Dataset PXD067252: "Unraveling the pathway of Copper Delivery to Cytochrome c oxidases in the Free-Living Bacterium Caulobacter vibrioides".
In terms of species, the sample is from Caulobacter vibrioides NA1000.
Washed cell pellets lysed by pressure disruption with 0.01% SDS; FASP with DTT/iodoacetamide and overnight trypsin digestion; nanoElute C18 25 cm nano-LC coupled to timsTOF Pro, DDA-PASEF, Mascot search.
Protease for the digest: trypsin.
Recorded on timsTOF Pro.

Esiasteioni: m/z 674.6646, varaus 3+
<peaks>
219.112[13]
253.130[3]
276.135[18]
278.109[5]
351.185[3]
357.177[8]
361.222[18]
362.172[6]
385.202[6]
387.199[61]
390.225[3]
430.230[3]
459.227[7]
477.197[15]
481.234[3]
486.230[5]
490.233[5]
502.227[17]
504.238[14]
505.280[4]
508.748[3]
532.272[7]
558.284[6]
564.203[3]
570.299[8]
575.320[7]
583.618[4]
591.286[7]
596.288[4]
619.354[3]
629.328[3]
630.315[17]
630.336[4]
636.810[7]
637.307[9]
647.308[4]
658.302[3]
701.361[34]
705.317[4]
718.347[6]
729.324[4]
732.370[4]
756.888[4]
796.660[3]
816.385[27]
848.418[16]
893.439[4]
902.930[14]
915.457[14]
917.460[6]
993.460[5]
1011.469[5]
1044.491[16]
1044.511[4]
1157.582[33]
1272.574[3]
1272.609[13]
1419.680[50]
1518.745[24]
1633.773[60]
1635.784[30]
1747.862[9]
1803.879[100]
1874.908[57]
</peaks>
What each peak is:
ion	m/z
b2	219.112
b3	276.135
y6 2+	351.185
internal AGID	357.177
internal DVF	362.172
y3	387.199
internal DVFD	477.197
b5-H2O	486.230
y4	502.227
b5	504.238
y5	630.315
y11 2+	636.810
y11 2+ iso1	637.307
y6	701.361
b7-H2O	732.370
y7	816.385
y16-H2O 2+	893.439
y8	915.457
y9	1044.491
y10	1157.582
y11	1272.609
y12	1419.680
y13	1518.745
y14	1633.773
b15	1635.784
y16	1803.879
y17	1874.908
Peptide matches:
* FAGIDVFDIEVDAKDPDR 99%
Modifications: none
Elemental formula: C90H136N22O31
Theoretical neutral mass: 2020.9742 Da
Mass error: -1.1 ppm
Share of listed intensity explained: 76%
Source protein: NADP-dependent malic enzyme (CCNA_02704, A0A0H3CCV7)
Species: Caulobacter vibrioides
Measured neutral mass: 2020.972 Da
Order taken from the database: P16-R18